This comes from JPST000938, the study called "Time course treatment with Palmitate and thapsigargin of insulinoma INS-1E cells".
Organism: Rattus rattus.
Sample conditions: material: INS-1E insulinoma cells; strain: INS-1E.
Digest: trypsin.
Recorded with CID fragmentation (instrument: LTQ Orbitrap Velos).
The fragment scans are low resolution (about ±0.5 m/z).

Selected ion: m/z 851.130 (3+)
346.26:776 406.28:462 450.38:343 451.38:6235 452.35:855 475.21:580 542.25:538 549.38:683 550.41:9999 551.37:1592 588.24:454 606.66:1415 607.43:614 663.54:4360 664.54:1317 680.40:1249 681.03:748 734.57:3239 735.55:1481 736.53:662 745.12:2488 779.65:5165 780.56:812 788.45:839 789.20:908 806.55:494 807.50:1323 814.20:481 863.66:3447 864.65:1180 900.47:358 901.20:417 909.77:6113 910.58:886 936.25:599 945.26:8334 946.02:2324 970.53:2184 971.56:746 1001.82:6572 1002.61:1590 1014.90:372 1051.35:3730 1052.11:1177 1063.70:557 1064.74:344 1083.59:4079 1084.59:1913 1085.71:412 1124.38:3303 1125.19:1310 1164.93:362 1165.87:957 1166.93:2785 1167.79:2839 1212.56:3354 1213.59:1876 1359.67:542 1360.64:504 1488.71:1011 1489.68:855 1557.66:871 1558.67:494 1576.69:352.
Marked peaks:
* 451.38 = y1 +K[+304.2054]
* 550.41 = y2 +V
* 663.54 = y3 +I
* 734.57 = y4 +A
* 863.66 = y5 +E
* 1063.70 = y7 +SI
* 406.28 = b1 +[+304.2054]-T
* 807.50 = b5
* 970.53 = b6 +Y
* 1083.59 = b7 +I
* 1212.56 = b8 +E
* 1359.67 = b9 +F
* 680.40 = b9^2+
* 1488.71 = b10 +E
* 745.12 = b10^2+
* 788.45 = b11^2+ +S
* 909.77 = b13^2+ +IE
* 945.26 = b14^2+ +A
* 1001.82 = b15^2+ +I
* 1051.35 = b16^2+ +V
* 779.65 = b11-H2O^2+
* 900.47 = b13-H2O^2+
* 936.25 = b14-H2O^2+
* 452.35 = y1 isotope
* 551.37 = y2 isotope
* 664.54 = y3 isotope
* 735.55 = y4 isotope
* 864.65 = y5 isotope
* 971.56 = b6 isotope
* 1084.59 = b7 isotope
* 1213.59 = b8 isotope
* 1360.64 = b9 isotope
* 1489.68 = b10 isotope
ID: [+304.2054]-TSDQAYIEFESIEAIVK[+304.2054]
ID confidence: high, 99%
Calculated mass: 2550.3679 Da
Explained intensity: 75%
Backbone bonds with an ion: 13 of 16